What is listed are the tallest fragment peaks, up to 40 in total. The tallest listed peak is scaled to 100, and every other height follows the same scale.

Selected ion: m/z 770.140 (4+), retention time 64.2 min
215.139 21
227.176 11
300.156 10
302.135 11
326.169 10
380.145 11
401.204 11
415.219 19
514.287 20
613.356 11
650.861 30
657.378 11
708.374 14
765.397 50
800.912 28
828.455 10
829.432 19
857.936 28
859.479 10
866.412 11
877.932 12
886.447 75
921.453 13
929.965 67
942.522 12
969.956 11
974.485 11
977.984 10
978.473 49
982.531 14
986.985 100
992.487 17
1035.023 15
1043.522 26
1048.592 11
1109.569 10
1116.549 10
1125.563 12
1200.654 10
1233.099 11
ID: LTEAVVTDYLNSGNANDAVSGVREMRAPK
Chance of being right: 99%
Modifications: none; Molecular formula: C129H213N39O46S; Explained intensity: 84%; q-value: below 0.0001; Species: Mus musculus; Observed mass: 3076.531 Da
Interpreted peaks: 215.139 [b2] | 300.156 [internal EAV] | 302.135 [internal TEA] | 326.169 [b3-H2O] | 380.145 [internal TDY] | 401.204 [internal TEAV] | 415.219 [b4] | 514.287 [b5] | 613.356 [b6] | 650.861 [y12²⁺] | 708.374 [y13²⁺] | 765.397 [y14²⁺] | 800.912 [y15²⁺] | 829.432 [b8] | 857.936 [y16²⁺] | 877.932 [y17-NH3²⁺] | 886.447 [y17²⁺] | 921.453 [y18-NH3²⁺] | 929.965 [y18²⁺] | 974.485 [b9-H2O] | 977.984 [y19-H2O²⁺] | 978.473 [y19-NH3²⁺] | 986.985 [y19²⁺] | 992.487 [b9] | 1035.023 [y20-NH3²⁺] | 1043.522 [y20²⁺] | 1116.549 [y21-NH3²⁺] | 1233.099 [y23²⁺]

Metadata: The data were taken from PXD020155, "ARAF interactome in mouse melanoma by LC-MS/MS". Source organism: Mus musculus. The sample: strain: NRAS-mutated mouse melanoma cells; material: cultured melanoma cells; medium: HAM F-12 with 10% fetal bovine serum; extract: anti-ARAF immunoprecipitation, on-bead tryptic digest. The protease used was trypsin. The mass spectrometer used was Q Exactive HF-X, with HCD as the fragmentation method.